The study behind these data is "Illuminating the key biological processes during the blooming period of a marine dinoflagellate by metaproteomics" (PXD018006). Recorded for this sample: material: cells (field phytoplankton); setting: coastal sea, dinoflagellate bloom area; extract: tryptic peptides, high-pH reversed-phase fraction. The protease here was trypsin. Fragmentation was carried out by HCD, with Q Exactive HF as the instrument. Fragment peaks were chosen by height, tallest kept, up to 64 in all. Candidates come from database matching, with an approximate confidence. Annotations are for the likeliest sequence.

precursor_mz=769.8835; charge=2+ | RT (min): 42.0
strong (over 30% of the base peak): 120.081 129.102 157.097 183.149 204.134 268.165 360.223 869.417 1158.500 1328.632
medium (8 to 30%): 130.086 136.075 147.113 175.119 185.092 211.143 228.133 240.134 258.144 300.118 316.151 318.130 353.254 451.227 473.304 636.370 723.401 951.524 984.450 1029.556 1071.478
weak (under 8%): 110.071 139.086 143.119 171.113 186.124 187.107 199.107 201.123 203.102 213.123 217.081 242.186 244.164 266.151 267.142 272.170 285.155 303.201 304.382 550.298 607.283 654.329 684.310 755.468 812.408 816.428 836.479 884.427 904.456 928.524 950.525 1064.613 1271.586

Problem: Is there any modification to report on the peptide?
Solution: No, there is none to report.

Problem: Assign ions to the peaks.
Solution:
175.119	y1 +R
654.329	y5
812.408	y7 +SA
869.417	y8 +G
984.450	y9 +D
1071.478	y10 +S
1158.500	y11 +S
1271.586	y12 +L
1328.632	y13 +G
211.143	b2 +PL
268.165	b3 +G
183.149	a2
240.134	int(GLS-H2O)
258.144	int(GLS)
120.081	imm(F)

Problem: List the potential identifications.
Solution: PLGLSSDGSAFNFAR
Chance of being right: 0.99

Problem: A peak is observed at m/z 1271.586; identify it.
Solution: The peak at m/z 1271.586 belongs to y12, i.e. the last 12 residues (LSSDGSAFNFAR), charge 1+.

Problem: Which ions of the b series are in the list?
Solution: b2 and b3.

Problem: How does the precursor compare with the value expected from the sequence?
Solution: Error 0.0 ppm vs. calculated m/z 769.8835.

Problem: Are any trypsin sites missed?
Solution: No.